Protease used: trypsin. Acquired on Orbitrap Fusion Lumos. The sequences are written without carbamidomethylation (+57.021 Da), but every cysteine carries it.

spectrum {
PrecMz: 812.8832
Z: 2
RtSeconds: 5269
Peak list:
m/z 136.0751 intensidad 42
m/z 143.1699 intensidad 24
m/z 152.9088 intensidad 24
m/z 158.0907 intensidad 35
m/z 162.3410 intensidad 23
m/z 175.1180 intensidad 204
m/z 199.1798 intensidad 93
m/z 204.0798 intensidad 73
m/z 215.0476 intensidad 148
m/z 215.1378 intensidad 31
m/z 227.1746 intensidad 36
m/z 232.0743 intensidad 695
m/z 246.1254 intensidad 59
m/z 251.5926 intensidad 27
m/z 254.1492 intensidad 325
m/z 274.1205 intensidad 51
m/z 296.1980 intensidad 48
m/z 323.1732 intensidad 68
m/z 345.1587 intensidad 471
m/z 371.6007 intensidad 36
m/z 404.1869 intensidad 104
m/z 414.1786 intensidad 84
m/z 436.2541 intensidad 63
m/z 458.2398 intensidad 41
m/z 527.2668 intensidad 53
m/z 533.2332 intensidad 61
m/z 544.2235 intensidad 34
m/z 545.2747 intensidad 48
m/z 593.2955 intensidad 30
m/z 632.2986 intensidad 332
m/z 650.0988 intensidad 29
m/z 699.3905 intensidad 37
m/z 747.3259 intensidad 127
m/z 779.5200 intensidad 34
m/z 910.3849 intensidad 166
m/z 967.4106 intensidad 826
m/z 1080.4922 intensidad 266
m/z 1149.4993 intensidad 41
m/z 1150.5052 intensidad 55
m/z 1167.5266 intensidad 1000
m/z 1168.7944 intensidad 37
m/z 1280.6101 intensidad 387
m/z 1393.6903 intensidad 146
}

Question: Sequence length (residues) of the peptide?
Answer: 14 residues in total.

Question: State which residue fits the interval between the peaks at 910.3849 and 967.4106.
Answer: Gap: 57.0257 | Match: glycine (G) | Residue mass: 57.0215

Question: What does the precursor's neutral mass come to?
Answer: 1623.752 Da; that is (m/z − 1.00728) times 2.

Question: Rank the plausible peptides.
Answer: ACLISLGYDVENDR [secure, 99%]

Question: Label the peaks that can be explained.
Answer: {"136.0751": "imm. Y", "158.0907": "y1-NH3", "175.1180": "y1", "199.1798": "int(LI-CO)", "204.0798": "a2", "227.1746": "int(LI)", "232.0743": "b2", "246.1254": "int(CL-CO)", "274.1205": "int(CL)", "345.1587": "b3", "404.1869": "y3", "458.2398": "b4", "527.2668": "b5-H2O", "533.2332": "y4", "545.2747": "b5", "632.2986": "y5", "747.3259": "y6", "910.3849": "y7", "967.4106": "y8", "1080.4922": "y9", "1150.5052": "y10-NH3", "1167.5266": "y10", "1280.6101": "y11", "1393.6903": "y12"}

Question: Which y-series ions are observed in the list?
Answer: y1, y3, y4, y5, y6, y7, y8, y9, y10, y11 and y12.